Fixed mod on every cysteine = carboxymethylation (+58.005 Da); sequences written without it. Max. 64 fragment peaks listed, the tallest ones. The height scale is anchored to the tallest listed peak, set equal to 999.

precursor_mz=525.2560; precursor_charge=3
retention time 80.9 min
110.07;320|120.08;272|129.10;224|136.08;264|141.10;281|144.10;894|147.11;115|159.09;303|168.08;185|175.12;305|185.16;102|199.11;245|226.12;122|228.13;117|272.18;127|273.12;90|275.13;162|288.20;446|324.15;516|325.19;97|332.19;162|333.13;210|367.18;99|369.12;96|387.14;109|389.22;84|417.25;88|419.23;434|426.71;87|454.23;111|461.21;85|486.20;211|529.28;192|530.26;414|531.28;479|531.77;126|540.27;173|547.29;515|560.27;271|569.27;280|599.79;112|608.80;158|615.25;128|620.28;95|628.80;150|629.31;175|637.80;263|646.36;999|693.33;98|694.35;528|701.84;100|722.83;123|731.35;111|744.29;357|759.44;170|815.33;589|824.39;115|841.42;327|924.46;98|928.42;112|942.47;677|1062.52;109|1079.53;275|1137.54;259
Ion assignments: 147.11 (y1 +K), 332.19 (y3 +GQ), 419.23 (y4 +S), 547.29 (y5 +Q), 646.36 (y6 +V), 759.44 (y7 +I), 387.14 (b3 +CPQ), 486.20 (b4 +V), 615.25 (b5 +E), 744.29 (b6 +E), 815.33 (b7 +A), 928.42 (b8 +I), 129.10 (y1-H2O), 529.28 (y5-H2O), 530.26 (y5-NH3), 369.12 (b3-H2O), 273.12 (internal QSG), 325.19 (internal PQV), 454.23 (internal PQVE)
Ranking:
  CPQVEEAIVQSGQK (confident)
Chemical formula: C65H108N18O25S
Precursor mass error: +0.5 ppm
Intensity explained: 33%
Bonds covered: 10 of 13
Protein match: Guanine nucleotide-binding protein-like 3 (GNL3, Q9BVP2)
Stretches of unproven order: C1-Q3, G12-Q13

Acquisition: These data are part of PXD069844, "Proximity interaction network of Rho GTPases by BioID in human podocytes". The sample material stems from Homo sapiens. Sample details: material: immortalized podocytes, streptavidin pulldown; treatment: BioID bait Cdc42; genotype: wild type. Protease: trypsin. The spectra were recorded on Orbitrap Fusion.